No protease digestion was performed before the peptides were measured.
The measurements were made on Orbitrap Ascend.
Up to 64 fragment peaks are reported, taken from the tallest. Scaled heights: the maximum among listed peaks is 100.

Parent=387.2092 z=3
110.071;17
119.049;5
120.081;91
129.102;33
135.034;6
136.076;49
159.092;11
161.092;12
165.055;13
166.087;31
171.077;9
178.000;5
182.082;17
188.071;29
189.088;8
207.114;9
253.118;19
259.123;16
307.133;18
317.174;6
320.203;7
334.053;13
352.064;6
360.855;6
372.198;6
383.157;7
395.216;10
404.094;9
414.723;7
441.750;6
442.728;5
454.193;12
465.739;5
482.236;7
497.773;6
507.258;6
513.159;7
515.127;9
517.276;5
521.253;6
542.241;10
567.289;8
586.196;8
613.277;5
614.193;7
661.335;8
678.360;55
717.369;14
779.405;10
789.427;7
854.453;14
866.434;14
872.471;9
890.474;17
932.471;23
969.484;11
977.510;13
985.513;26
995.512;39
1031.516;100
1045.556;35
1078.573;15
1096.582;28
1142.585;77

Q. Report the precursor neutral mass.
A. A neutral mass of 1158.606 Da follows from (m/z − 1.00728) × 3.

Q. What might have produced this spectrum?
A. KTREYKTSF
ID confidence: confident

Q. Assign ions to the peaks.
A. y1+ = 166.087, y2+ = 253.118, y7++ = 465.739, y8+ = 1031.516, b5+ = 678.360, b8++ = 497.773, y8-H2O++ = 507.258, b5-NH3+ = 661.335, b6-NH3+ = 789.427, b6-NH3++ = 395.216, b7-NH3+ = 890.474, b8-NH3+ = 977.510, imm F = 120.081, imm Y = 136.076

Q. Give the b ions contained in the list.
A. b5 and b8.

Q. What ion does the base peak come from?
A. The annotation at m/z 1031.516 is y8+, which stands for the last 8 residues (TREYKTSF), charge 1+.